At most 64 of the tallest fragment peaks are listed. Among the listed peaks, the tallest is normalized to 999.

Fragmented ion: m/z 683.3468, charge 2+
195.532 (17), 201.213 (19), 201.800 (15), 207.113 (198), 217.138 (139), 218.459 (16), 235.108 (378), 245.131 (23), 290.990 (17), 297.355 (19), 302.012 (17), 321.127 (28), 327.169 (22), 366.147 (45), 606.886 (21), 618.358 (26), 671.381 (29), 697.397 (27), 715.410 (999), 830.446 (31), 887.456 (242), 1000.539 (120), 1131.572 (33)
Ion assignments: 207.113 a2, 217.138 int. MI-CO, 235.108 b2, 245.131 int. MI, 366.147 b3, 618.358 y6, 697.397 y7-H2O, 715.410 y7, 830.446 y8, 887.456 y9, 1000.539 y10, 1131.572 y11
Best match: YAMIGDPTGALTR
Estimated confidence: near certain, 99%
Chemical formula: C59H96N16O19S | Calculated mass: 1364.6758 Da | Matched intensity: 91% | Bonds covered: 6 of 12 | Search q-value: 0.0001 | Measured neutral mass: 1364.679 Da

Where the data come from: Sample conditions: organism: Escherichia coli prey with Bdellovibrio bacteriovorus predator; strain: B. bacteriovorus HD100 Δbd0875 on E. coli S17-1; material: empty bdelloplasts enriched by Percoll gradient; genotype: predator deletion of bd0875 (MIDAS adhesin). Proteins were cut into peptides with trypsin. Note that the data were acquired on Q Exactive with HCD fragmentation.